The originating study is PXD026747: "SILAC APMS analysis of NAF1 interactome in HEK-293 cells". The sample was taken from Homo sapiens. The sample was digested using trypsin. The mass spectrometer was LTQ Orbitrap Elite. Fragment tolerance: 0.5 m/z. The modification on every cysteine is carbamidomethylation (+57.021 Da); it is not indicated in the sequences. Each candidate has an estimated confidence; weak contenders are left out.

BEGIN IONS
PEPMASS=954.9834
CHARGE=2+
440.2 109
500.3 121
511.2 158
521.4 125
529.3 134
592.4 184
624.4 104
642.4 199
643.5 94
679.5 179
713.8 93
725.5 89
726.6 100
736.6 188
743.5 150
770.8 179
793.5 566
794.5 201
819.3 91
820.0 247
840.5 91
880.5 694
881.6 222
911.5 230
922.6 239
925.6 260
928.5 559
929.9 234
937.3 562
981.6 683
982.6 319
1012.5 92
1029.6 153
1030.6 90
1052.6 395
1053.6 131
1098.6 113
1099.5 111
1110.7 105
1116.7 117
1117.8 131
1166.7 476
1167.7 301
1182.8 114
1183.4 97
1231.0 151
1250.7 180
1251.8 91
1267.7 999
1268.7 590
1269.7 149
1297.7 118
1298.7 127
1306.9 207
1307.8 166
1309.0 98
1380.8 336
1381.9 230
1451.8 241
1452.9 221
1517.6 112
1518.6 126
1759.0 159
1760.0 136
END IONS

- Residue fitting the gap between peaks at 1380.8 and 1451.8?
  Gap of 71.0 observed, consistent with residue mass 71.0 for alanine (A).

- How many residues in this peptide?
  Number of residues: 19.

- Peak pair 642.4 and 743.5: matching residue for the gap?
  Subtraction gives 101.1, which matches the residue mass of threonine (T) (101.0).

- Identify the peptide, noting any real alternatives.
  EAAWAITNATSGGSAEQIK[+4.0251]
Conf.: 99%

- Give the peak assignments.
  440.2 b4-H2O, 511.2 b5-H2O, 521.4 y4, 529.3 b5, 592.4 y5, 624.4 b6-H2O, 642.4 b6, 643.5 b6 isotope, 679.5 y6, 726.6 y15^2, 736.6 y7, 743.5 b7, 793.5 y8, 794.5 y8 isotope, 840.5 b8-NH3, 880.5 y9, 881.6 y9 isotope, 911.5 b9-NH3, 928.5 b9, 981.6 y10, 982.6 y10 isotope, 1012.5 b10-NH3, 1029.6 b10, 1030.6 b10 isotope, 1052.6 y11, 1053.6 y11 isotope, 1098.6 b11-H2O, 1116.7 b11, 1166.7 y12, 1167.7 y12 isotope, 1250.7 y13-NH3, 1251.8 y13-NH3 isotope, 1267.7 y13, 1268.7 y13 isotope, 1380.8 y14, 1381.9 y14 isotope, 1451.8 y15, 1452.9 y15 isotope, 1517.6 b16, 1518.6 b16 isotope

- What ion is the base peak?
  You are looking at y13 at m/z 1267.7, which corresponds to the last 13 residues (TNATSGGSAEQIK), charge 1+.

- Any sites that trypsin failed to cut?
  Count: 0.

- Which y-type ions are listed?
  y4, y5, y6, y7, y8, y9, y10, y11, y12, y13, y14 and y15.